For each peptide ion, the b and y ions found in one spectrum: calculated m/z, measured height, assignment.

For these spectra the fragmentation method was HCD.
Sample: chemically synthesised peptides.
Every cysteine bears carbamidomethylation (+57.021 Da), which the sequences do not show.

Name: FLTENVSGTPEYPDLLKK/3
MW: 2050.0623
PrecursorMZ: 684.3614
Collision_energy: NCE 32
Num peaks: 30
147.11 27 y1
261.16 55 b2
275.21 24 y2
357.23 17 y6 2+
362.21 11 b3
388.29 10 y3
438.76 11 y7 2+
491.25 4 b4
501.38 23 y4
551.81 84 y9 2+
602.33 8 y10 2+
605.29 9 b5
616.40 9 y5
674.36 9 y12 2+
713.46 91 y6
723.90 5 y13 2+
780.92 7 y14 2+
845.44 5 y15 2+
848.41 3 b8
876.52 48 y7
895.96 16 y16 2+
949.46 5 b9
952.50 3 y17 2+
1005.56 20 y8
1102.61 100 y9
1175.56 2 b11
1203.66 7 y10
1260.68 16 y11
1347.72 30 y12
1446.78 3 y13

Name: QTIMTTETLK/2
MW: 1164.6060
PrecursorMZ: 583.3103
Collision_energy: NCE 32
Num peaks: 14
147.11 49 y1
230.11 23 b2
260.20 18 y2
343.20 4 b3
361.24 26 y3
412.22 3 y7 2+
474.24 7 b4
490.29 12 y4
519.28 5 y9 2+
591.33 40 y5
692.38 100 y6
823.42 96 y7
936.51 49 y8
1037.55 10 y9

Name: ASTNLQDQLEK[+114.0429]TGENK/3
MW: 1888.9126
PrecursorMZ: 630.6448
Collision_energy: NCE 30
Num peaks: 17
131.08 32 y2 2+
147.11 32 y1
159.08 40 b2
261.16 43 y2
447.22 67 y4
487.25 12 b5
548.27 100 y5
638.31 19 y10 2+
702.34 28 y11 2+
750.87 15 b13 2+
758.88 48 y12 2+
790.41 52 y6
815.91 35 y13 2+
919.45 58 y7
1032.53 30 y8
1160.59 14 y9
1275.62 24 y10

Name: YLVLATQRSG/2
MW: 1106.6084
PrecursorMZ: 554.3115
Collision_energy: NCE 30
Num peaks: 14
163.07 1 y2
277.15 100 b2
319.17 4 y3
366.70 1 y7 2+
376.22 33 b3
416.24 3 y8 2+
447.23 7 y4
489.31 3 b4
548.28 31 y5
619.32 70 y6
732.40 75 y7
831.47 66 y8
944.55 6 y9
945.55 2 b8

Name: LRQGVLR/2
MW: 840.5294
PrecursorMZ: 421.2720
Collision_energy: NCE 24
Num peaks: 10
175.12 100 y1
270.19 23 b2
277.67 10 b5 2+
288.20 11 y2
364.73 14 y6 2+
444.29 32 y4
455.27 6 b4
554.34 50 b5
572.35 62 y5
667.42 94 b6

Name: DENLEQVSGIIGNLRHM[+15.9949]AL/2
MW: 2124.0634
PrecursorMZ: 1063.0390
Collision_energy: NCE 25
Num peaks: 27
245.08 8 b2
350.17 8 y3
359.12 28 b3
472.20 26 b4
487.23 25 y4
601.25 32 b5
643.33 23 y5
729.30 25 b6
756.42 15 y6
762.92 28 y14 2+
827.44 21 y15 2+
828.37 42 b7
870.46 13 y7
883.98 11 y16 2+
888.46 21 b16 2+
915.41 15 b8
927.48 74 y8
941.00 38 y17 2+
961.97 38 b17 2+
997.49 100 b18 2+
1040.57 64 y9
1085.51 23 b10
1153.65 9 y10
1198.59 13 b11
1210.67 26 y11
1297.70 45 y12
1396.77 13 y13

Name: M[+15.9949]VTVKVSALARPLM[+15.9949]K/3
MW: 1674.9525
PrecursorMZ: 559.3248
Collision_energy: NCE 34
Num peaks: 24
147.11 53 y1
247.11 68 b2
294.15 15 y2
348.16 32 b3
366.22 2 y6 2+
416.73 2 b8 2+
422.76 6 y7 2+
447.23 6 b4
458.28 9 y8 2+
501.79 28 y9 2+
551.33 51 y10 2+
586.84 11 b11 2+
615.37 100 y11 2+
664.91 28 y12 2+
691.91 26 b13 2+
715.43 77 y13 2+
731.42 47 y6
764.97 9 y14 2+
832.46 9 b8
844.51 28 y7
915.54 19 y8
1002.58 77 y9
1101.64 38 y10
1229.74 9 y11

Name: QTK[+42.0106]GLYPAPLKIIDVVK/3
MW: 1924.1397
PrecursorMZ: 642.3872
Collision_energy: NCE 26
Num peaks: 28
147.11 8 y1
230.11 5 b2
246.18 4 y2
345.25 9 y3
400.22 3 b3
407.77 2 y7 2+
415.72 2 b7 2+
460.28 2 y4
512.84 36 y9 2+
548.36 4 y10 2+
570.32 2 b5
573.36 3 y5
596.89 61 y11 2+
678.42 75 y12 2+
686.44 8 y6
733.39 6 b6
734.96 15 y13 2+
763.47 100 y14 2+
790.96 3 b14 2+
814.54 7 y7
848.52 30 y15 2+
890.02 2 b16 2+
899.05 5 y16 2+
901.48 3 b8
927.62 2 y8
1024.68 17 y9
1095.71 2 y10
1192.77 9 y11

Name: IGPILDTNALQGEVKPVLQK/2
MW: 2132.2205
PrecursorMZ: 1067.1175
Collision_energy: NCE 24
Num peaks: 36
268.17 8 b3
275.17 15 y2
381.25 20 b4
388.26 24 y3
494.33 22 b5
584.38 100 y5
609.36 27 b6
710.41 5 b7
712.47 43 y6
762.94 9 y14 2+
811.54 20 y7
820.45 15 y15 2+
824.45 6 b8
877.00 24 y16 2+
895.49 24 b9
940.58 9 y8
982.06 62 y18 2+
994.06 24 b19 2+
997.60 47 y9
1008.57 24 b10
1010.58 27 y19 2+
1125.66 35 y10
1136.63 25 b11
1193.65 4 b12
1238.75 23 y11
1309.78 20 y12
1322.70 18 b13
1421.76 34 b14
1423.83 13 y13
1524.87 32 y14
1549.86 37 b15
1639.90 35 y15
1745.98 10 b17
1752.99 14 y16
1859.06 13 b18
1866.07 4 y17

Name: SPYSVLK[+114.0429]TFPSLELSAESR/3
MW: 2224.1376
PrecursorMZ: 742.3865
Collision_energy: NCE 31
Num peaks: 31
175.12 4 y1
185.09 27 b2
262.15 13 y2
331.68 2 y6 2+
348.16 15 b3
391.19 6 y3
435.19 11 b4
452.74 1 y8 2+
462.23 15 y4
534.26 14 b5
544.78 56 y10 2+
549.26 55 y5
569.30 3 b9 2+
617.83 1 b10 2+
618.32 10 y11 2+
647.34 18 b6
662.35 50 y6
782.41 2 b13 2+
789.91 7 y13 2+
791.39 53 y7
846.45 7 y14 2+
889.48 9 b7
904.47 24 y8
939.50 3 y16 2+
990.53 6 b8
991.51 35 y9
1021.03 2 y17 2+
1088.56 100 y10
1137.59 9 b9
1235.63 10 y11
1336.67 10 y12

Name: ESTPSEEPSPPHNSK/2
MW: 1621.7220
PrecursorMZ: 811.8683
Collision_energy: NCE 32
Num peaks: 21
147.11 2 y1
217.08 5 b2
234.14 7 y2
318.13 2 b3
348.19 11 y3
415.18 10 b4
432.22 3 y8 2+
485.25 10 y4
582.30 10 y5
604.78 5 y11 2+
631.26 2 b6
653.31 95 y12 2+
679.35 80 y6
703.83 17 y13 2+
760.30 3 b7
766.38 11 y7
863.44 100 y8
992.48 17 y9
1121.52 9 y10
1208.55 13 y11
1305.61 31 y12

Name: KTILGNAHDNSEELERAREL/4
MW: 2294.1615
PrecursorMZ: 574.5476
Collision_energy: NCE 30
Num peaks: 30
132.10 11 y1
230.15 8 b2
322.70 5 y5 2+
343.23 3 b3
418.24 5 b8 2+
443.76 11 y7 2+
456.32 2 b4
475.76 5 b9 2+
488.28 2 y4
508.28 8 y8 2+
533.26 24 y13 3+
556.94 9 y14 3+
572.80 3 y9 2+
594.95 9 y15 3+
613.96 61 y16 3+
616.32 6 y10 2+
627.38 3 b6
640.82 2 b12 2+
651.65 100 y17 3+
673.34 26 y11 2+
689.35 73 y18 3+
698.42 5 b7
705.34 5 b13 2+
723.03 95 y19 3+
730.85 47 y12 2+
799.38 27 y13 2+
834.90 9 y14 2+
891.92 6 y15 2+
920.43 36 y16 2+
976.97 24 y17 2+